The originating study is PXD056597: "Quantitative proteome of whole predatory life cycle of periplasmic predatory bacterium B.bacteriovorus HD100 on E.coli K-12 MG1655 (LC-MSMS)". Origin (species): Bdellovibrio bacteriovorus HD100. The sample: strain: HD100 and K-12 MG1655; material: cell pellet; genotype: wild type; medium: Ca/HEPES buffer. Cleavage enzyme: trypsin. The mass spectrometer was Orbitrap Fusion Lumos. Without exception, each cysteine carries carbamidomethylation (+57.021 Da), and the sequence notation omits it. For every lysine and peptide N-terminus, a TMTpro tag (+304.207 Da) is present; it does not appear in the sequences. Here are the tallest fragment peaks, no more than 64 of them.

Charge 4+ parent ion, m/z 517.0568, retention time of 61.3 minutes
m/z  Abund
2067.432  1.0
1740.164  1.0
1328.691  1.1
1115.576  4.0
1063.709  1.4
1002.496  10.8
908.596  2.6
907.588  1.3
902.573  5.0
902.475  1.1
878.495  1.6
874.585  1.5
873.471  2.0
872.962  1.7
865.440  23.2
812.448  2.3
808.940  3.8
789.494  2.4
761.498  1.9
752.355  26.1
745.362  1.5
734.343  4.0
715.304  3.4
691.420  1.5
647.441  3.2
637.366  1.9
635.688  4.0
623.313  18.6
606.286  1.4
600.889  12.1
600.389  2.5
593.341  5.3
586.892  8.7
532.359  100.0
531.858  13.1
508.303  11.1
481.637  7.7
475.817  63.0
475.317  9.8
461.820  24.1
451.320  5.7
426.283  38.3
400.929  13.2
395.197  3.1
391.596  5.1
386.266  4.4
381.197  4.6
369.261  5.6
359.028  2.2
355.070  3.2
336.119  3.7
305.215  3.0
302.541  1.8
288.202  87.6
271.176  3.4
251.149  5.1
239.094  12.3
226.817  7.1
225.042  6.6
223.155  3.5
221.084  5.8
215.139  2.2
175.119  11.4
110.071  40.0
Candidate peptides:
  KNVLHLEYGDIR, almost certain
Mods: only the fixed ones
Chemical formula: C81[13C]14H155N21[15N]4O25
Error: +0.2 ppm
Protein match: UDP-N-acetylenolpyruvoylglucosamine reductase (murB, P61433)
Species: Bdellovibrio bacteriovorus
Measured neutral mass: 2064.198 Da
Residues whose order the peaks leave open: Y8-D10
Assigned peaks: {"immonium H": 110.071, "y1": 175.119, "internal LH-CO": 223.155, "internal LH": 251.149, "y2-NH3": 271.176, "y2": 288.202, "intact tag": 305.215, "internal YGD": 336.119, "b1^2": 369.261, "b5^3": 400.929, "b2^2": 426.283, "b3^2": 475.817, "b7^3": 481.637, "b4^2": 532.359, "b10^3": 593.341, "b5^2": 600.889, "y5-NH3": 606.286, "y5": 623.313, "y6-H2O": 734.343, "y6": 752.355, "y7": 865.440, "y8": 1002.496, "b4": 1063.709, "y9": 1115.576, "y11": 1328.691}